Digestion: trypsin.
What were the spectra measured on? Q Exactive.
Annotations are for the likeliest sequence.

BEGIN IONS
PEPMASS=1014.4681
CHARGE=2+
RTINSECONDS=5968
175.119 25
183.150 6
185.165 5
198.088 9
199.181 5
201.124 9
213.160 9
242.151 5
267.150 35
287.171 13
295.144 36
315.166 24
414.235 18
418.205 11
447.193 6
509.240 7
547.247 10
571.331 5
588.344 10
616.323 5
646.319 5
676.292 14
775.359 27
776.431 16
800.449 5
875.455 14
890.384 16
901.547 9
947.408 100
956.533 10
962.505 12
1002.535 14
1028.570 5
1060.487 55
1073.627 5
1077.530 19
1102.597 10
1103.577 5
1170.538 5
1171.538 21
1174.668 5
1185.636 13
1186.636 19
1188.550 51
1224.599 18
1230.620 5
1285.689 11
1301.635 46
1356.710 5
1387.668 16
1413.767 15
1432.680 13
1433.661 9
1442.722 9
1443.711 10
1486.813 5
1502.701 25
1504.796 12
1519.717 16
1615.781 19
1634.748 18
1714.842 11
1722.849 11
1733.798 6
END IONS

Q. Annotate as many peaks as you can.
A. 175.119 = y1, 418.205 = y3, 547.247 = y4, 676.292 = y5, 775.359 = y6, 890.384 = y7, 947.408 = y8, 1060.487 = y9, 1188.550 = y10, 1301.635 = y11, 1432.680 = y12, 1519.717 = y13, 1634.748 = y14, 1733.798 = y15, 295.144 = b2, 509.240 = b4, 1170.538 = y10-H2O, 267.150 = a2, 242.151 = int LQ, 447.193 = int DSML

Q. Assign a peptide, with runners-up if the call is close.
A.
1. FFVDSMLQIGDVEENER (0.99)

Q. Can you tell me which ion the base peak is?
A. That peak, m/z 947.408, is y8: the last 8 residues (GDVEENER), charge 1+.

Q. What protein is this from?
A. Heat-inducible transcription repressor HrcA (hrcA, A0ABX6EKB0, Methylocystis rosea), residues 89 to 105.